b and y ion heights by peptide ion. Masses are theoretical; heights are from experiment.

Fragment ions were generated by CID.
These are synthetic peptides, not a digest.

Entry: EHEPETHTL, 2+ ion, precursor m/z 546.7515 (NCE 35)
mz[233.1496]=11 (y2)
mz[236.1317]=1 (y4²⁺)
mz[247.1057]=1 (b4²⁺)
mz[267.1088]=28 (b2)
mz[300.6530]=1 (y5²⁺)
mz[349.1794]=1 (y6²⁺)
mz[362.1508]=1 (b6²⁺)
mz[370.2085]=5 (y3)
mz[396.1514]=59 (b3)
mz[413.7007]=1 (y7²⁺)
mz[430.6803]=9 (b7²⁺)
mz[471.2562]=18 (y4)
mz[481.2041]=40 (b8²⁺)
mz[482.2302]=13 (y8²⁺)
mz[493.2041]=1 (b4)
mz[600.2988]=2 (y5)
mz[622.2467]=10 (b5)
mz[697.3515]=100 (y6)
mz[723.2944]=2 (b6)
mz[826.3941]=38 (y7)
mz[860.3533]=7 (b7)
mz[961.4010]=1 (b8)
mz[963.4531]=1 (y8)

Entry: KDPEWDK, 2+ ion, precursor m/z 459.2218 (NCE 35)
mz[147.1128]=5 (y1)
mz[244.1292]=19 (b2)
mz[262.1397]=4 (y2)
mz[289.1345]=1 (y4²⁺)
mz[328.6556]=2 (b5²⁺)
mz[337.6609]=3 (y5²⁺)
mz[341.1819]=1 (b3)
mz[386.1690]=3 (b6²⁺)
mz[395.1743]=3 (y6²⁺)
mz[448.2191]=12 (y3)
mz[470.2245]=4 (b4)
mz[577.2617]=3 (y4)
mz[656.3038]=6 (b5)
mz[674.3144]=100 (y5)
mz[771.3308]=17 (b6)
mz[789.3414]=47 (y6)

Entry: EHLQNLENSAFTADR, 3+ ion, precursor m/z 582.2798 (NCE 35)
mz[175.1190]=2 (y1)
mz[181.0951]=1 (y3²⁺)
mz[190.6001]=1 (b3²⁺)
mz[231.6190]=1 (y4²⁺)
mz[267.1088]=1 (b2)
mz[290.1459]=4 (y2)
mz[305.1532]=10 (y5²⁺)
mz[311.6508]=1 (b5²⁺)
mz[340.6718]=2 (y6²⁺)
mz[361.1830]=16 (y3)
mz[368.1928]=4 (b6²⁺)
mz[380.1928]=2 (b3)
mz[384.1878]=3 (y7²⁺)
mz[432.7141]=19 (b7²⁺)
mz[441.2092]=15 (y8²⁺)
mz[462.2307]=40 (y4)
mz[489.7356]=14 (b8²⁺)
mz[505.7305]=5 (y9²⁺)
mz[508.2514]=4 (b4)
mz[533.2516]=24 (b9²⁺)
mz[562.2725]=4 (y10²⁺)
mz[568.7702]=80 (b10²⁺)
mz[609.2991]=100 (y5)
mz[619.2940]=4 (y11²⁺)
mz[622.2944]=7 (b5)
mz[642.3044]=33 (b11²⁺)
mz[680.3362]=20 (y6)
mz[692.8282]=12 (b12²⁺)
mz[728.3468]=6 (b13²⁺)
mz[735.3784]=10 (b6)
mz[739.8654]=2 (y13²⁺)
mz[767.3682]=9 (y7)
mz[785.8602]=4 (b14²⁺)
mz[808.3948]=1 (y14²⁺)
mz[864.4210]=16 (b7)
mz[881.4112]=12 (y8)
mz[978.4639]=3 (b8)
mz[1010.4537]=3 (y9)
mz[1065.4960]=2 (b9)
mz[1123.5378]=1 (y10)
mz[1136.5331]=5 (b10)

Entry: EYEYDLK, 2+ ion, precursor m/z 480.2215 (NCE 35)
mz[147.1128]=6 (y1)
mz[260.1969]=26 (y2)
mz[293.1132]=4 (b2)
mz[334.1685]=5 (y5²⁺)
mz[375.2238]=83 (y3)
mz[415.7002]=1 (y6²⁺)
mz[422.1558]=1 (b3)
mz[538.2871]=100 (y4)
mz[585.2191]=1 (b4)
mz[667.3297]=29 (y5)
mz[700.2460]=5 (b5)
mz[813.3301]=1 (b6)
mz[830.3931]=1 (y6)